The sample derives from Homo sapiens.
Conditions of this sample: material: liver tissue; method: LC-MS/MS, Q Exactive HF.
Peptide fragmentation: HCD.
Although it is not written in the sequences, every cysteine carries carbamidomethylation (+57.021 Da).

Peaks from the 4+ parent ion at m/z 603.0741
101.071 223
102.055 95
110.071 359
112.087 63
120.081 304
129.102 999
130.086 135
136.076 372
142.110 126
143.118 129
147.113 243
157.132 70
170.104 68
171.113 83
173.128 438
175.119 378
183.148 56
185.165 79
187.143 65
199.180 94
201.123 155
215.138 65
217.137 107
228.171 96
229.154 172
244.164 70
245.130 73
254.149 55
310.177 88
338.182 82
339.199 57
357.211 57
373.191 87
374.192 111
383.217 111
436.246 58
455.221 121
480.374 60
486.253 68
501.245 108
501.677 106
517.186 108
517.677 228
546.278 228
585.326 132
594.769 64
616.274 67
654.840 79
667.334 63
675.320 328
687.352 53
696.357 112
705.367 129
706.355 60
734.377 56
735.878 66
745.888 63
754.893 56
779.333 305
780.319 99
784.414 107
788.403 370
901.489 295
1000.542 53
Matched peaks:
- y1 +R, 175.119
- y3 +AH, 383.217
- y4 +Y, 546.278
- y5 +E, 675.320
- y6 +L, 788.403
- y7 +I, 901.489
- y8 +V, 1000.542
- y12²⁺, 687.352
- y13²⁺ +P, 735.878
- y14²⁺ +P, 784.414
- b2 +VK, 228.171
- b3 +E, 357.211
- b4 +E, 486.253
- b5 +V, 585.326
- b12²⁺, 654.840
- b13²⁺ +T, 705.367
- b14²⁺ +V, 754.893
- b3-H2O, 339.199
- b3-H2O²⁺, 170.104
- b13-H2O²⁺, 696.357
- b14-H2O²⁺, 745.888
- imm E, 102.055
- imm H, 110.071
- imm R-NH3, 112.087
- imm Y, 136.076
Plausible peptides:
- VKEEVKEPPGTNTVILEYAHR [confident, 99%]
PTMs: none; Chemical formula: C107H173N29O34; From protein: Small membrane A-kinase anchor protein (C2orf88, Q9BSF0); Residues: 44-64